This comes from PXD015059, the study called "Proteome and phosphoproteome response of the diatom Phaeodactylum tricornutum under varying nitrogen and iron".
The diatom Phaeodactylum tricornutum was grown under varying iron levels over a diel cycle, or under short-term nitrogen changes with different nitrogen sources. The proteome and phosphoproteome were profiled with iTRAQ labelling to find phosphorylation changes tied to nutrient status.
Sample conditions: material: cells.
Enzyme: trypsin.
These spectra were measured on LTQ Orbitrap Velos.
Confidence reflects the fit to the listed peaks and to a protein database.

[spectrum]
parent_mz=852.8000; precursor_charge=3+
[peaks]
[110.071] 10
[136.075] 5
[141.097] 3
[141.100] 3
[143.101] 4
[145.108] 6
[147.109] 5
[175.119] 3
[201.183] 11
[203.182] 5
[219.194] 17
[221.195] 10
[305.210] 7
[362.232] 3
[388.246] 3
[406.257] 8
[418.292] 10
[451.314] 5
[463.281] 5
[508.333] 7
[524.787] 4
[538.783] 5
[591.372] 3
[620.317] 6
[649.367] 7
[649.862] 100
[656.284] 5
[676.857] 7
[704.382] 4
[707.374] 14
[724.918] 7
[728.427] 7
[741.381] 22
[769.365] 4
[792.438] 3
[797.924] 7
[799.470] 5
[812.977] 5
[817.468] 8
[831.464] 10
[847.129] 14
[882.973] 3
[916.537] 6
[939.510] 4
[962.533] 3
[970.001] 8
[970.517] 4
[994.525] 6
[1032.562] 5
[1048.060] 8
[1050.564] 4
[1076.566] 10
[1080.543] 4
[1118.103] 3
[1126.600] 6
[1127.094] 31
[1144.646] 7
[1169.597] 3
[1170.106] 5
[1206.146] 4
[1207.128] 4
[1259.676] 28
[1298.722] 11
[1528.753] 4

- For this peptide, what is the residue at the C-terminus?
  Lysine (K)

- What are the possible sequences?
  #1 (itraq8)-LYEQTHYLEIVAHM(ox)GK(itraq8) - 99%

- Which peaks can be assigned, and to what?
  110.071 imm(H)
136.075 imm(Y)
305.210 tag ion
418.292 b1
451.314 y1
508.333 y2
538.783 b6++
591.372 y3-CH4SO
620.317 b7++
676.857 b8++
728.427 y4-CH4SO
741.381 b9++
792.438 y4
797.924 b10++
799.470 y5-CH4SO
831.464 precursor-CH4SO+++
847.129 precursor-NH3+++
882.973 b12++
939.510 b5
962.533 y6
1076.566 b6

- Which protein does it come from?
  Thioredoxin domain-containing protein (PTTT1_LOCUS3362, A0A8J9WZQ0), residues 123 to 138.